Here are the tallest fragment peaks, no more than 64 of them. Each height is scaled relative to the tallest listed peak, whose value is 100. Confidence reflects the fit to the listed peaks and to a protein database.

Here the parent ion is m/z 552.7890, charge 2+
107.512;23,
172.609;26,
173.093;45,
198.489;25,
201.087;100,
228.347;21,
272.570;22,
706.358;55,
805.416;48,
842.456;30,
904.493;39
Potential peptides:
* AEVVC(+71.04)TIGNK, probability 0.35
Marked peaks:
173.09,a2
201.09,b2
706.36,y6
805.42,y7
904.49,y8

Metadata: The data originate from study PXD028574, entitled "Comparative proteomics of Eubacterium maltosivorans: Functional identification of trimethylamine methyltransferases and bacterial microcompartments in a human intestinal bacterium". The sample derives from Eubacterium maltosivorans. Sample details: material: cells; medium: basal medium with 2.5 g/L peptone and 2.5 g/L yeast extract; treatment: betaine; dose: 20 mM; time: late exponential phase. Digestion of the proteins employed trypsin. Peptides were fragmented with HCD and the spectra were recorded on Orbitrap Exploris 480.